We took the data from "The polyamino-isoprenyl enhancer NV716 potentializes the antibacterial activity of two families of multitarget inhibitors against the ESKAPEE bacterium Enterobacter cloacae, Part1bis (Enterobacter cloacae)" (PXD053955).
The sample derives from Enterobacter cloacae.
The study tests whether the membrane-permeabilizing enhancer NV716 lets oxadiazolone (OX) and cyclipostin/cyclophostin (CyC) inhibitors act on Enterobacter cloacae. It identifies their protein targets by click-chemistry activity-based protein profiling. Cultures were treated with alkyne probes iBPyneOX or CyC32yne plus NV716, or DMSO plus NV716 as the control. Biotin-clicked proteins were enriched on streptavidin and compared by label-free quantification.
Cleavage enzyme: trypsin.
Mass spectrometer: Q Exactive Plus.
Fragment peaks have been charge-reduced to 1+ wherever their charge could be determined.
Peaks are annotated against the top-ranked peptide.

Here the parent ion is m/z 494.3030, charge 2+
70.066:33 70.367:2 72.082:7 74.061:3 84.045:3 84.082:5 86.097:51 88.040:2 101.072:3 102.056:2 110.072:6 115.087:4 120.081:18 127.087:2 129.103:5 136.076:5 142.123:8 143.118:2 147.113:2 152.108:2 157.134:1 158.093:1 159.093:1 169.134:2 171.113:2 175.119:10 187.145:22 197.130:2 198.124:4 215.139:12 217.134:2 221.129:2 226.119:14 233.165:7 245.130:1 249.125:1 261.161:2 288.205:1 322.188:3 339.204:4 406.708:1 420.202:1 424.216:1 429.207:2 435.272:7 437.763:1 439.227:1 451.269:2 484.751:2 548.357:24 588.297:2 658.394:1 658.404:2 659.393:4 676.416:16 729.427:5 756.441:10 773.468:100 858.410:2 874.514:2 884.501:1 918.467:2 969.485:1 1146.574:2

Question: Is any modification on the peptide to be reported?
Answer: No modifications to list.

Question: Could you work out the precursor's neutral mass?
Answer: The value is 986.591 Da, the product of (m/z − 1.00728) and 2.

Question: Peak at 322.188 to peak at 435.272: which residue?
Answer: The gap equals 113.084 and corresponds to leucine or isoleucine (L/I), which has a residue mass of 113.084.

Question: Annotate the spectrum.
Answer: 175.119 -> y1 +R; 322.188 -> y2 +F; 435.272 -> y3 +L; 548.357 -> y4 +L; 676.416 -> y5 +Q; 773.468 -> y6 +P; 874.514 -> y7 +T; 437.763 -> y7^2+; 215.139 -> b2 +IT; 158.093 -> y1-NH3; 659.393 -> y5-NH3; 756.441 -> y6-NH3; 197.130 -> b2-H2O; 187.145 -> a2; 198.124 -> internal PQ-CO; 226.119 -> internal PQ; 233.165 -> internal LF-CO; 261.161 -> internal LF; 339.204 -> internal PQL; 70.066 -> imm P; 74.061 -> imm T; 84.045 -> imm Q-NH3; 86.097 -> imm L/I; 101.072 -> imm Q; 120.081 -> imm F

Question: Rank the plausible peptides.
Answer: ITPQLLFR
How sure: very strong

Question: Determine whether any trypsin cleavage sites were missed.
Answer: Missed cleavages: none.

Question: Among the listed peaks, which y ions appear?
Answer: y1, y2, y3, y4, y5, y6 and y7.